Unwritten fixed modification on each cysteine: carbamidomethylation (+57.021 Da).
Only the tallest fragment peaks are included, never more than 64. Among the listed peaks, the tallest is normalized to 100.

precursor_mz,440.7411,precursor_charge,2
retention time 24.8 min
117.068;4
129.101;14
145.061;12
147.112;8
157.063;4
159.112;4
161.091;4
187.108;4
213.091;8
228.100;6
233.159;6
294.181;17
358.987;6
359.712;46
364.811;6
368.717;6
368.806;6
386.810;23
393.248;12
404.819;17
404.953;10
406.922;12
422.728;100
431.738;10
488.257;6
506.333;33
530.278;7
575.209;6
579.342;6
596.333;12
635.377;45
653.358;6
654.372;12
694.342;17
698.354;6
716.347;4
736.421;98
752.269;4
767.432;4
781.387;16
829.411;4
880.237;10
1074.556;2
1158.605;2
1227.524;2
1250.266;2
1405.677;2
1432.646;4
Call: GSTEIVFK
Probability: 99%
Alternatives: none in contention
Modified residues: none | Chemical formula: C40H65N9O13 | Calculated monoisotopic mass: 879.4702 Da | Bond coverage: 6 of 7 | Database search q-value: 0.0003 | Organism: Actinidia chinensis
Fragment ions: 129.101 -> y1-H2O; 145.061 -> b2; 147.112 -> y1; 228.100 -> b3-H2O; 294.181 -> y2; 359.712 -> y6-H2O++; 368.717 -> y6++; 393.248 -> y3; 431.738 -> precursor-H2O++; 506.333 -> y4; 635.377 -> y5; 736.421 -> y6

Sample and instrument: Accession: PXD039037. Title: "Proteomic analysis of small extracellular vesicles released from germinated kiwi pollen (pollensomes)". The material is from Actinidia chinensis. Recorded for this sample: material: extracellular vesicles from pollen; treatment: germinated pollen; medium: germination medium (10% sucrose, boric acid, calcium nitrate). Digestion enzyme: trypsin. The mass spectrometer used for acquisition was TripleTOF 6600.